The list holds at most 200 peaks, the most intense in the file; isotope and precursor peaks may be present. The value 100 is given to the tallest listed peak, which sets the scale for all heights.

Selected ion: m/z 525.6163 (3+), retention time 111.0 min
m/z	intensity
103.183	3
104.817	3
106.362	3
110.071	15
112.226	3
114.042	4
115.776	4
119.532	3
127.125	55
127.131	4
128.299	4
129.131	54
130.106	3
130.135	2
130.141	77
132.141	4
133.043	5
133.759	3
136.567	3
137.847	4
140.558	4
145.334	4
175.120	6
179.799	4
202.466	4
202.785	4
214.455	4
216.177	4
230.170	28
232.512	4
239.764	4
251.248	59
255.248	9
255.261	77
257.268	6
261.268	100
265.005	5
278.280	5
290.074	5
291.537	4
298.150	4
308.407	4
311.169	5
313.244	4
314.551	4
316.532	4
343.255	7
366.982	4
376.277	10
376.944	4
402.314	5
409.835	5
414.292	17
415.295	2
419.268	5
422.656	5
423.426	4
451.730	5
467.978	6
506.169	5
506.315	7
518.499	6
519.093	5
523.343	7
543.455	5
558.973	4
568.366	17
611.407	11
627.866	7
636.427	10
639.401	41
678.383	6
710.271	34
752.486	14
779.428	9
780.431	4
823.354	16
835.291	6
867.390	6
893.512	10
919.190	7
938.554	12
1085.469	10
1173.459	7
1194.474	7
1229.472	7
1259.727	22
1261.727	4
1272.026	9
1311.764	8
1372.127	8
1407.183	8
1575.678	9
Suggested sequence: (tmt)-LAPGAIIC(cam)QSC(cam)R, probability 0.99
Modifications: a TMT 6/10/11-plex tag on the N-terminus, carbamidomethylation on C8 and carbamidomethylation on C11
Theoretical neutral mass: 1573.8272 Da
Explained intensity: 37%
Backbone bonds with an ion: 7 of 11
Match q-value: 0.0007
Order not shown by the fragments: P3-G4, C8-C11
Explained peaks:
- 127.125: tag reporter
- 127.131: tag reporter
- 129.131: tag reporter
- 130.135: tag reporter
- 130.141: tag reporter
- 133.043: imm(C(cam))
- 175.120: y1
- 230.170: tag ion
- 343.255: b1
- 414.292: b2
- 415.295: b2 isotope
- 568.366: b4
- 611.407: a5
- 639.401: b5
- 710.271: y5
- 752.486: b6
- 823.354: y6

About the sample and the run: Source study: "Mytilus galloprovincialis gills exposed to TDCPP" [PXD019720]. Organism(s): Mytilus galloprovincialis. Digestion protease: trypsin. Instrument for these spectra: LTQ Orbitrap Elite.